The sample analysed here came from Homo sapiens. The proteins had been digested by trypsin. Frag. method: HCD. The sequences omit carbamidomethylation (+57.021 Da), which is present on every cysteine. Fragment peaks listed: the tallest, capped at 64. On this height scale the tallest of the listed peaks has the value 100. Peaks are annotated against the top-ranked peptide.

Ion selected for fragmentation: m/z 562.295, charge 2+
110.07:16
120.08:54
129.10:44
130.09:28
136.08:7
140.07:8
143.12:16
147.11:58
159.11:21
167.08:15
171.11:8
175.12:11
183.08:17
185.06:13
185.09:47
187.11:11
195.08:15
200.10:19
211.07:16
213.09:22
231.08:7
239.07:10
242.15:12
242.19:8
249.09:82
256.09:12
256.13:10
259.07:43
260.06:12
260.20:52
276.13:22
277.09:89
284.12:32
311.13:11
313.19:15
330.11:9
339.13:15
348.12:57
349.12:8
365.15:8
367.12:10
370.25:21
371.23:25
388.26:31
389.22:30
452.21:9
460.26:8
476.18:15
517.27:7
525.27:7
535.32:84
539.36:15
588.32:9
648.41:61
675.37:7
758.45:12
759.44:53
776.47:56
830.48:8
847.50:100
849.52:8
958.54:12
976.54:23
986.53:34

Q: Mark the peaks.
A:
m/z 147.11: y1
m/z 260.20: y2
m/z 388.26: y3
m/z 535.32: y4
m/z 648.41: y5
m/z 776.47: y6
m/z 847.50: y7
m/z 976.54: y8
m/z 277.09: b2
m/z 348.12: b3
m/z 476.18: b4
m/z 129.10: y1-H2O
m/z 130.09: y1-NH3
m/z 242.19: y2-H2O
m/z 370.25: y3-H2O
m/z 371.23: y3-NH3
m/z 759.44: y6-NH3
m/z 830.48: y7-NH3
m/z 958.54: y8-H2O
m/z 213.09: b2-CH4SO
m/z 259.07: b2-H2O
m/z 284.12: b3-CH4SO
m/z 330.11: b3-H2O
m/z 525.27: b5-CH4SO
m/z 249.09: a2
m/z 200.10: int. AQ
m/z 242.15: int. QL
m/z 276.13: int. FQ
m/z 313.19: int. AQL
m/z 389.22: int. QLF
m/z 460.26: int. AQLF
m/z 517.27: int. QLFQ
m/z 120.08: imm F

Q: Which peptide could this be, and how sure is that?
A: M(+15.99)EAQLFQLK
ID confidence: secure, 99%

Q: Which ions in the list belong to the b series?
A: b2, b3 and b4.

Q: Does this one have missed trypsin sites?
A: The peptide contains none.

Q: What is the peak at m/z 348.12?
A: The ion b3 accounts for m/z 348.12: the first 3 residues (MEA), charge 1+.

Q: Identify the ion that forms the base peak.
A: The identity of the m/z 847.50 peak is y7: the last 7 residues (AQLFQLK), charge 1+.